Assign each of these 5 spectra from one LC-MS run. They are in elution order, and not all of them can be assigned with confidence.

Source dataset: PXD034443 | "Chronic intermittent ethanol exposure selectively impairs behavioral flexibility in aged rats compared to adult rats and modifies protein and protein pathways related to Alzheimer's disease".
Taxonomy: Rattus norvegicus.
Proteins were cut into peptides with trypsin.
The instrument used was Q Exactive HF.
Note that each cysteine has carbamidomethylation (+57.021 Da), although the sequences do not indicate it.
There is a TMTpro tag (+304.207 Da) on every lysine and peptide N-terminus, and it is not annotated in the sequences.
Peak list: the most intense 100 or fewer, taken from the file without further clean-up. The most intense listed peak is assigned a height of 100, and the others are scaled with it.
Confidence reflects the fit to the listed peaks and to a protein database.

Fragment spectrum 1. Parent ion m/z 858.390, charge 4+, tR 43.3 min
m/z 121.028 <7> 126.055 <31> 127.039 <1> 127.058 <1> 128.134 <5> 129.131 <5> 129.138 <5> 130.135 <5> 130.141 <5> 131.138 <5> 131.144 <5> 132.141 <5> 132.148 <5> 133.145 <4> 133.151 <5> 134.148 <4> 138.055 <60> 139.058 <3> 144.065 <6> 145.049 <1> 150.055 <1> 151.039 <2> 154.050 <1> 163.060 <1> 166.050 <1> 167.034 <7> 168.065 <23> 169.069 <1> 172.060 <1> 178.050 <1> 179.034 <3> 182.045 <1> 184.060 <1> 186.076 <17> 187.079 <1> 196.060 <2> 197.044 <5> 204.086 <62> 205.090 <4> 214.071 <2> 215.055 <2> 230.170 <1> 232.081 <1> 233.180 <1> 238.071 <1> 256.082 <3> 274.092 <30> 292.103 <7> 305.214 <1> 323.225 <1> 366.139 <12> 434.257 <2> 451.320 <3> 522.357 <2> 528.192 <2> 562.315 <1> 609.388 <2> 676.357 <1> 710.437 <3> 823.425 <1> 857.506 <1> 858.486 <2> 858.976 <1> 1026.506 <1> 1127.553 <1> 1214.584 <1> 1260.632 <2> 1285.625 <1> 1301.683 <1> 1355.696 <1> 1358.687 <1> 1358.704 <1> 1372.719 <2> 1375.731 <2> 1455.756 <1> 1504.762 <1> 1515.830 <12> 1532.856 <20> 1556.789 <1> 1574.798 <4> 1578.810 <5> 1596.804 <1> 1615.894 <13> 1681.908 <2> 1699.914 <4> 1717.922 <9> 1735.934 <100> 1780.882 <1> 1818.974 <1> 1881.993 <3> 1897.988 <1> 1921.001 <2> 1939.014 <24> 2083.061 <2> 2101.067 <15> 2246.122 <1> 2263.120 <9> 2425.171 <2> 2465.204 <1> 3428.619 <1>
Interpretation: EQN[Glycan:HexNAc4Hex4Fuc1NeuAc1]FTSAK, probable, 90%
Organism: Rattus norvegicus
Stretches of unproven order: Q2-F4
Assignments: 451.320 = y1; 522.357 = y2; 609.388 = y3; 710.437 = y4; 434.257 = b1; 823.425 = b4; 138.055 = oxonium HexNAc fragment; 144.065 = oxonium HexNAc fragment; 168.065 = oxonium HexNAc-2H2O; 186.076 = oxonium HexNAc-H2O; 204.086 = oxonium HexNAc; 274.092 = oxonium NeuAc-H2O; 292.103 = oxonium NeuAc; 366.139 = oxonium HexHexNAc; 528.192 = oxonium Hex2HexNAc; 1532.856 = Y0; 1735.934 = Y1; 1881.993 = Y1+Fuc; 1939.014 = Y2; 2101.067 = Y3; 2263.120 = Y4; 2425.171 = Y5; 305.214 = cleaved tag; 128.134 = reporter; 129.131 = reporter; 129.138 = reporter; 130.135 = reporter; 130.141 = reporter; 131.138 = reporter; 131.144 = reporter; 132.141 = reporter; 132.148 = reporter; 133.145 = reporter; 133.151 = reporter; 134.148 = reporter; 139.058 = oxonium HexNAc fragment 13C; 169.069 = oxonium HexNAc-2H2O 13C; 187.079 = oxonium HexNAc-H2O 13C; 205.090 = oxonium HexNAc 13C

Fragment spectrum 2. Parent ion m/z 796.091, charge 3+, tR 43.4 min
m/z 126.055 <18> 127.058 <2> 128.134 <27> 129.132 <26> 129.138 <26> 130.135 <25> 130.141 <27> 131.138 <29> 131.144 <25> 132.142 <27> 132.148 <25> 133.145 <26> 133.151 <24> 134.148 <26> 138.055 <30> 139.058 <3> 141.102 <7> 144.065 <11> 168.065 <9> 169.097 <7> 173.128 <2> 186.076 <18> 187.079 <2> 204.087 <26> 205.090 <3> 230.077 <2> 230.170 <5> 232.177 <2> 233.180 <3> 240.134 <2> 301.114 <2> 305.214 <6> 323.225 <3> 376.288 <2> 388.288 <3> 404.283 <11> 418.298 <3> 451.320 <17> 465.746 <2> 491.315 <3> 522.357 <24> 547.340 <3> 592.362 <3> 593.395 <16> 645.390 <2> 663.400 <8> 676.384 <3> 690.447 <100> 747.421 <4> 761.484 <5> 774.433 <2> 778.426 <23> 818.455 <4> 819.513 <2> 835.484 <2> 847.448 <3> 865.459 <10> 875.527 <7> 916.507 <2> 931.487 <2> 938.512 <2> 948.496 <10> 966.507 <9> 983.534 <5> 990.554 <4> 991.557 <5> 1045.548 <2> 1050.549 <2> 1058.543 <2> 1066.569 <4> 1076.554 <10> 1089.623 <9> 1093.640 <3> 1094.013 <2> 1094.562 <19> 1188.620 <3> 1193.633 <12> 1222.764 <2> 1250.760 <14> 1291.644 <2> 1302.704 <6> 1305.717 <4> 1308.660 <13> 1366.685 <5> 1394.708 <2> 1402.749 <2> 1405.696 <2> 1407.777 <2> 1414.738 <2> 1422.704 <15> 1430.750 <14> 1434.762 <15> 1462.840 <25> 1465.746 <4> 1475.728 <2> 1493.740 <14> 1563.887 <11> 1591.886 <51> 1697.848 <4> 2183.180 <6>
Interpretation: VSTADSTQVDGGAPAAK and O-linked sugar of composition HexNAc1 (+203.079 Da), position not fixed by the fragments, probable, 90%
Assignments: 451.320 = y1; 522.357 = y2; 593.395 = y3; 690.447 = y4; 761.484 = y5; 875.527 = y7; 990.554 = y8; 1089.623 = y9; 404.283 = b1; 491.315 = b2; 592.362 = b3; 663.400 = b4; 778.426 = b5; 865.459 = b6; 966.507 = b7; 1094.562 = b8; 1193.633 = b9; 1308.660 = b10; 1422.704 = b12; 1493.740 = b13; 645.390 = b4-H2O; 847.448 = b6-H2O; 948.496 = b7-H2O; 1076.554 = b8-H2O; 1291.644 = b10-NH3; 1475.728 = b13-H2O; 376.288 = a1; 938.512 = a7; 1066.569 = a8; 1394.708 = a12; 1465.746 = a13; 138.055 = oxonium HexNAc fragment; 144.065 = oxonium HexNAc fragment; 168.065 = oxonium HexNAc-2H2O; 186.076 = oxonium HexNAc-H2O; 204.087 = oxonium HexNAc; 2183.180 = Y0; 141.102 = internal AP-CO; 169.097 = internal AP; 230.077 = internal DGG; 240.134 = internal APA; 301.114 = internal DGGA; 305.214 = cleaved tag; 128.134 = reporter; 129.132 = reporter; 129.138 = reporter; 130.135 = reporter; 130.141 = reporter; 131.138 = reporter; 131.144 = reporter; 132.142 = reporter; 132.148 = reporter; 133.145 = reporter; 133.151 = reporter; 134.148 = reporter; 139.058 = oxonium HexNAc fragment 13C; 187.079 = oxonium HexNAc-H2O 13C; 205.090 = oxonium HexNAc 13C

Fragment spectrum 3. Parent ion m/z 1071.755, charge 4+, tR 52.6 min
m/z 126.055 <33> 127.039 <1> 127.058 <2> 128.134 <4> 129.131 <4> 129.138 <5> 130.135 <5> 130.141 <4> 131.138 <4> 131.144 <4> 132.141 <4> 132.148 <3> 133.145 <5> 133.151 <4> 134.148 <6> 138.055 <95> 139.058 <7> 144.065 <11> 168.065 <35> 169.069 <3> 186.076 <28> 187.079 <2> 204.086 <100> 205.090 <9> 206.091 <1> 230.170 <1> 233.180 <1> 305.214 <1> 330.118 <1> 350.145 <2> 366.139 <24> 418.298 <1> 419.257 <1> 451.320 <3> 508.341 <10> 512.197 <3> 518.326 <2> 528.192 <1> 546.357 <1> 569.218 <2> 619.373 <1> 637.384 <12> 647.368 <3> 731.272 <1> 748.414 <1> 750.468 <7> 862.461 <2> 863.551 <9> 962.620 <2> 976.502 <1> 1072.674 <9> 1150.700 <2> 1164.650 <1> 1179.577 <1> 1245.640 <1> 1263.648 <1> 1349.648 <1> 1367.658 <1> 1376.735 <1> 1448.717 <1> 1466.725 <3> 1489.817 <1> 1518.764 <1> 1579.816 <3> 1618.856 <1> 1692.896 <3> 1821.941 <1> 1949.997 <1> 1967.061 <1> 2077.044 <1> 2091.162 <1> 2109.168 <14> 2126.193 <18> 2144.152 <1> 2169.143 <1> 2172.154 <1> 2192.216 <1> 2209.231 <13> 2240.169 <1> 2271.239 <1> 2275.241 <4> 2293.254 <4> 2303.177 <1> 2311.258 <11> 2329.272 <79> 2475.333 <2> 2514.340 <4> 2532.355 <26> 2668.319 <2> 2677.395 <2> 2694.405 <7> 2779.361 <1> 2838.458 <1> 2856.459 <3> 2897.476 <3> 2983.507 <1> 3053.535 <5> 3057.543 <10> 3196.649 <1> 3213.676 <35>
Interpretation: NVETNNSTVLIEGK, glycosylated (about 2158 Da of glycan, composition uncertain), probable, 90%
Assignments: 451.320 = y1; 508.341 = y2; 637.384 = y3; 750.468 = y4; 863.551 = y5; 962.620 = y6; 1150.700 = y8; 419.257 = b1; 518.326 = b2; 647.368 = b3; 748.414 = b4; 862.461 = b5; 976.502 = b6; 1376.735 = b10; 619.373 = y3-H2O; 1245.640 = b9-H2O; 138.055 = oxonium HexNAc fragment; 144.065 = oxonium HexNAc fragment; 168.065 = oxonium HexNAc-2H2O; 186.076 = oxonium HexNAc-H2O; 204.086 = oxonium HexNAc; 366.139 = oxonium HexHexNAc; 528.192 = oxonium Hex2HexNAc; 2126.193 = Y0; 2329.272 = Y1; 2532.355 = Y2; 2694.405 = Y3; 2856.459 = Y4; 305.214 = cleaved tag; 128.134 = reporter; 129.131 = reporter; 129.138 = reporter; 130.135 = reporter; 130.141 = reporter; 131.138 = reporter; 131.144 = reporter; 132.141 = reporter; 132.148 = reporter; 133.145 = reporter; 133.151 = reporter; 134.148 = reporter; 139.058 = oxonium HexNAc fragment 13C; 169.069 = oxonium HexNAc-2H2O 13C; 187.079 = oxonium HexNAc-H2O 13C; 205.090 = oxonium HexNAc 13C; 206.091 = oxonium HexNAc 13C2

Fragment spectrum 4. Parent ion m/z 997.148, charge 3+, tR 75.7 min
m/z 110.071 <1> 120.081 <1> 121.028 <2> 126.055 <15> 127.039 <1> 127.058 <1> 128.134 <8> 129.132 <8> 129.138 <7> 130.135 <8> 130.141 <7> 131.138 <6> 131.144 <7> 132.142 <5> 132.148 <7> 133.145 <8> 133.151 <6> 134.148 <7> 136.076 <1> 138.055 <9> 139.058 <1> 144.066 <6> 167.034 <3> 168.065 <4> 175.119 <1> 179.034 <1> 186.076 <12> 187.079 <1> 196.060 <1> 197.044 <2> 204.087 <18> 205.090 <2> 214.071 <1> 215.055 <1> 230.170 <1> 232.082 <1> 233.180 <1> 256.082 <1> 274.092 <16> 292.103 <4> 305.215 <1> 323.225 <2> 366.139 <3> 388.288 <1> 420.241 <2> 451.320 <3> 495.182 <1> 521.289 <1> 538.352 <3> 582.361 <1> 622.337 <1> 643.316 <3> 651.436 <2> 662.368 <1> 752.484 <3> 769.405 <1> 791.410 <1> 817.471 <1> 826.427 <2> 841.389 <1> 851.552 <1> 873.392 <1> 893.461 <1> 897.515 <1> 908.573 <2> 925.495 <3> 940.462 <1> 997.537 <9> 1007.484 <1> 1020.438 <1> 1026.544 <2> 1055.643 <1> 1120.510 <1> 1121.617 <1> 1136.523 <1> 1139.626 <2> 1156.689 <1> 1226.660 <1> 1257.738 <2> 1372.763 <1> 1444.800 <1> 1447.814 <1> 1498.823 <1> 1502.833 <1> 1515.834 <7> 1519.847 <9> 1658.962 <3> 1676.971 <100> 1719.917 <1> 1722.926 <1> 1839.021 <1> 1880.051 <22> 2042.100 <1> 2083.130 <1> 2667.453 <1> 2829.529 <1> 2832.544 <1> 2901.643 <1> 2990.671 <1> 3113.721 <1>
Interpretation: DTTFGVTLSK, carrying O-linked sugar of composition HexNAc2Hex2NeuAc2 (+1312.455 Da) at an undetermined site, probable, 90%
Assignments: 451.320 = y1; 538.352 = y2; 651.436 = y3; 752.484 = y4; 908.573 = y6; 1055.643 = y7; 1257.738 = y9; 420.241 = b1; 622.337 = b3; 769.405 = b4; 826.427 = b5; 925.495 = b6; 1026.544 = b7; 1139.626 = b8; 1226.660 = b9; 138.055 = oxonium HexNAc fragment; 144.066 = oxonium HexNAc fragment; 168.065 = oxonium HexNAc-2H2O; 186.076 = oxonium HexNAc-H2O; 204.087 = oxonium HexNAc; 274.092 = oxonium NeuAc-H2O; 292.103 = oxonium NeuAc; 366.139 = oxonium HexHexNAc; 1676.971 = Y0; 1880.051 = Y1; 305.215 = cleaved tag; 128.134 = reporter; 129.132 = reporter; 129.138 = reporter; 130.135 = reporter; 130.141 = reporter; 131.138 = reporter; 131.144 = reporter; 132.142 = reporter; 132.148 = reporter; 133.145 = reporter; 133.151 = reporter; 134.148 = reporter; 139.058 = oxonium HexNAc fragment 13C; 187.079 = oxonium HexNAc-H2O 13C; 205.090 = oxonium HexNAc 13C

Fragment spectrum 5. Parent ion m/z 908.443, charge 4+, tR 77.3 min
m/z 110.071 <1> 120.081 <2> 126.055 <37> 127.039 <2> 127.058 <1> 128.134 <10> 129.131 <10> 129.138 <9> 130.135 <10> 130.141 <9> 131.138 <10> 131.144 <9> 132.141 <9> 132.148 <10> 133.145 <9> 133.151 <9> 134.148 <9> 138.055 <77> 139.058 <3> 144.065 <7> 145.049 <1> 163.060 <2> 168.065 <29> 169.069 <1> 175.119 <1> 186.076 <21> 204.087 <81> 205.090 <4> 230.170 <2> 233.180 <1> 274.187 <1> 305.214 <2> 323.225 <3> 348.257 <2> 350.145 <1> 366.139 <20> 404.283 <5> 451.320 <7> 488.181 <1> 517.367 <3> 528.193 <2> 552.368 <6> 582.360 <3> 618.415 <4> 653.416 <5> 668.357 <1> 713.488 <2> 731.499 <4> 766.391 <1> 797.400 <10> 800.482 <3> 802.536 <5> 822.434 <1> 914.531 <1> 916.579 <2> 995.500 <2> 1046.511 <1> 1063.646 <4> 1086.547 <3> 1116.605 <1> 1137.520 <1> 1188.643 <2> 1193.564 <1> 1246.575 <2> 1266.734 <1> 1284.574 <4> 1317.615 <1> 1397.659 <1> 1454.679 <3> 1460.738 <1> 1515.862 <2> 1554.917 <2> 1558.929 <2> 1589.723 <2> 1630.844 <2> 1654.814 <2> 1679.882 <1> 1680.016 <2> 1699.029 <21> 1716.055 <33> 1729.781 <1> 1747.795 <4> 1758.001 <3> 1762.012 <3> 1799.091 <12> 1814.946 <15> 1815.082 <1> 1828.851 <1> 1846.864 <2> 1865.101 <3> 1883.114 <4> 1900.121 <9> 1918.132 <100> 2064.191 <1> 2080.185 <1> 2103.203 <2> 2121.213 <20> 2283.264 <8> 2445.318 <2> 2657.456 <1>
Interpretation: no confident match